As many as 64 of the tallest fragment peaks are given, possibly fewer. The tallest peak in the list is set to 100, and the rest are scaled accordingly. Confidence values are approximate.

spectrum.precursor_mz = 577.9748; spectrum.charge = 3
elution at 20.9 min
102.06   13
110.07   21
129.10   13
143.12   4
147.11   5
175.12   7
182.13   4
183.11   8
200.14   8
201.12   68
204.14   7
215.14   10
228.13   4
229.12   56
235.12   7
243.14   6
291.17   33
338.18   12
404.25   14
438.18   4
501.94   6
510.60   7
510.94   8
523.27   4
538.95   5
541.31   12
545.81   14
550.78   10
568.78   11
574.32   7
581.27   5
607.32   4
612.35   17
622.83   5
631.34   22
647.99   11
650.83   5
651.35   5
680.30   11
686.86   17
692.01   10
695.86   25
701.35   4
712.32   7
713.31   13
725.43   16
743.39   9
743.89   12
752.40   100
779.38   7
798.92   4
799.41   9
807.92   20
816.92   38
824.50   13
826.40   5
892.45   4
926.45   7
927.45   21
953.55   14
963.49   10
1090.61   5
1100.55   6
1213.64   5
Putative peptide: VELENGHEVLAHISGK
Estimated confidence: 99%
Chemical formula: C75H122N22O25
Monoisotopic mass: 1730.8951 Da
Matched intensity: 73%
Bond coverage: 15 of 15
Precursor neutral mass: 1730.903 Da
What each peak is:
m/z 147.11: y1
m/z 204.14: y2
m/z 291.17: y3
m/z 404.25: y4
m/z 541.31: y5
m/z 612.35: y6
m/z 725.43: y7
m/z 824.50: y8
m/z 953.55: y9
m/z 1090.61: y10
m/z 545.81: y10^2
m/z 574.32: y11^2
m/z 631.34: y12^2
m/z 695.86: y13^2
m/z 752.40: y14^2
m/z 501.94: y14^3
m/z 816.92: y15^2
m/z 229.12: b2
m/z 779.38: b7
m/z 129.10: y1-18
m/z 622.83: y12-17^2
m/z 686.86: y13-18^2
m/z 743.39: y14-18^2
m/z 743.89: y14-17^2
m/z 807.92: y15-18^2
m/z 201.12: a2
m/z 215.14: EL-28 internal
m/z 243.14: EL internal
m/z 338.18: HIS internal
m/z 438.18: ENGH internal
m/z 102.06: immonium E
m/z 110.07: immonium H

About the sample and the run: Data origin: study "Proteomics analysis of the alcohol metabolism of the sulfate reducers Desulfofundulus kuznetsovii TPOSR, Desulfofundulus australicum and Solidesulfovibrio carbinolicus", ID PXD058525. Sample details: material: cells; genotype: wild type; treatment: electron donor: ethanol; dose: 20 mM; medium: sulfate basal medium with cobalt and vitamin B12; time: mid-exponential phase. Proteins were cut into peptides with trypsin. Instrument and fragmentation method: Orbitrap Exploris 480, HCD.